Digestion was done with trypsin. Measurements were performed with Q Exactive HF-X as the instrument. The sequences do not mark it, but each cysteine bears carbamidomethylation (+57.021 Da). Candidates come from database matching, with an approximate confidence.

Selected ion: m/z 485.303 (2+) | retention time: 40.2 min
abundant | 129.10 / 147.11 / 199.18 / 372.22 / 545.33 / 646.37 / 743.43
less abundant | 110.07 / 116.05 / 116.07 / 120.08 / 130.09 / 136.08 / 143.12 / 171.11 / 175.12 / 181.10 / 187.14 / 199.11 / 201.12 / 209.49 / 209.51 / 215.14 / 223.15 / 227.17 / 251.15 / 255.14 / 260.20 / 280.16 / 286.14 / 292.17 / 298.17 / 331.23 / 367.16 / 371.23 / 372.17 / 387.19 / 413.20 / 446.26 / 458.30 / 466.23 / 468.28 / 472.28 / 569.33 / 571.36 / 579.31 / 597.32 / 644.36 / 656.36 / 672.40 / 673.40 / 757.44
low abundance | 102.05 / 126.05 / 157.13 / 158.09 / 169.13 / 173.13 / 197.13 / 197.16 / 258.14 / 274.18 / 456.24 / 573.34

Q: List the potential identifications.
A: LLPTVDALK
Confidence: 99%

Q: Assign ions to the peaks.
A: 199.18 is a2; 743.43 is y7; 372.22 is y7++; 646.37 is y6; 129.10 is y1-H2O; 147.11 is y1; 545.33 is y5; 227.17 is b2; 171.11 is int. PT-CO; 331.23 is y3; 130.09 is y1-NH3; 413.20 is int. PTVD; 446.26 is y4; 199.11 is int. PT; 286.14 is int. VDA; 597.32 is int. PTVDAL; 181.10 is int. PT-H2O; 280.16 is int. PTV-H2O; 201.12 is int. TV; 260.20 is y2; 387.19 is int. TVDA; 298.17 is int. PTV; 173.13 is int. TV-CO

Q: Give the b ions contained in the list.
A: b2.

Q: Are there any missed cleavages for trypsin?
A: Missed cleavages: none.

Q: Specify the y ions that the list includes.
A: y1, y2, y3, y4, y5, y6 and y7.

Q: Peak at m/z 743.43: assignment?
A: That's y7 at m/z 743.43, in other words the last 7 residues (PTVDALK), charge 1+.